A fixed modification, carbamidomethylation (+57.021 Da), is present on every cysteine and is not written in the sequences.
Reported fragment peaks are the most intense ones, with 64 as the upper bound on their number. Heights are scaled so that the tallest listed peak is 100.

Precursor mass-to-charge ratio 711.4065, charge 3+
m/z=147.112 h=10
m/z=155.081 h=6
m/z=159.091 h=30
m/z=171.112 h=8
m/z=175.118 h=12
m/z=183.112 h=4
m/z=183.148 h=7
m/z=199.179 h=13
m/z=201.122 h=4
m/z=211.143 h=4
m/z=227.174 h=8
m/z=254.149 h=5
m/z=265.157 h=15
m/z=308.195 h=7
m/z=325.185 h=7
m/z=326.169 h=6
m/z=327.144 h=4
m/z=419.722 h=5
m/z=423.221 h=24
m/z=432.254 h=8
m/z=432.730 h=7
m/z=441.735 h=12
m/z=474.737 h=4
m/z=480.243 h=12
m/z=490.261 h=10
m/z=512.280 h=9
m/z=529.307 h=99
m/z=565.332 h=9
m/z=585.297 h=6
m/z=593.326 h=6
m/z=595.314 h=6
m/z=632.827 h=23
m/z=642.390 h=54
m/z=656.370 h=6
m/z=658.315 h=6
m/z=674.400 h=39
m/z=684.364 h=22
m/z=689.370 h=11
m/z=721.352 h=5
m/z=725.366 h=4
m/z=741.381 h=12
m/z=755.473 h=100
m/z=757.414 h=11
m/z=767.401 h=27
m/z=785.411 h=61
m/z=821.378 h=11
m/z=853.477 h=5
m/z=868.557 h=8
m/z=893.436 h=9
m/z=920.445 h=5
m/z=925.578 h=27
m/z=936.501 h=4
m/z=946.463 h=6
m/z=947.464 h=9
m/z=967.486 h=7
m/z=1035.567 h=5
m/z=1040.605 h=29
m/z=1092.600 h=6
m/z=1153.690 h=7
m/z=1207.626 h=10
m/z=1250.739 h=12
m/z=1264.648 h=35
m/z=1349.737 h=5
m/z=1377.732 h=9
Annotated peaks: 175.12 -> y(1) +R, 432.25 -> y(4) +GVT, 529.31 -> y(5) +P, 265.16 -> y(5) 2+, 642.39 -> y(6) +L, 755.47 -> y(7) +I, 868.56 -> y(8) +I, 925.58 -> y(9) +G, 1040.61 -> y(10) +D, 1153.69 -> y(11) +L, 1250.74 -> y(12) +P, 674.40 -> y(13) 2+ +P, 585.30 -> b(5), 684.36 -> b(6) +V, 785.41 -> b(7) +T, 441.74 -> b(8) 2+ +P, 490.26 -> b(9) 2+ +P, 1092.60 -> b(10) +L, 1207.63 -> b(11) +D, 1264.65 -> b(12) +G, 632.83 -> b(12) 2+, 1377.73 -> b(13) +I, 689.37 -> b(13) 2+, 512.28 -> y(5)-NH3, 767.40 -> b(7)-H2O, 432.73 -> b(8)-H2O 2+, 595.31 -> b(11)-H2O 2+, 656.37 -> a(6), 757.41 -> a(7), 1349.74 -> a(13), 155.08 -> int(PG), 171.11 -> int(GI), 183.11 -> int(VT-H2O), 183.15 -> int(PL-CO), 199.18 -> int(II-CO), 201.12 -> int(VT), 211.14 -> int(PL), 227.17 -> int(II), 254.15 -> int(PGV), 308.20 -> int(PPL), 326.17 -> int(PLD), 423.22 -> int(PPLD), 480.24 -> int(PPLDG), 593.33 -> int(PPLDGI)
Matches: {"GERELVTPPLDGIILPGVTR": "secure, 99%"}
Chemical formula: C95H162N26O29 | Calculated monoisotopic mass: 2131.2001 Da | Error: -1.1 ppm | Share of listed intensity explained: 84% | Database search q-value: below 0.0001 | Observed mass: 2131.198 Da

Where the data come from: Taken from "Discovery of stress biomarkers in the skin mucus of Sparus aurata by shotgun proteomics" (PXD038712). Sampled organism(s): Sparus aurata. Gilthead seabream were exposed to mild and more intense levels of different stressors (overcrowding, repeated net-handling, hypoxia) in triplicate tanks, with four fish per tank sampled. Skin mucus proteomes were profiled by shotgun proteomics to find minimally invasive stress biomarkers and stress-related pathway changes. Sample details: material: skin mucus; treatment: hypoxia. Digest: trypsin. Data acquired on Q Exactive.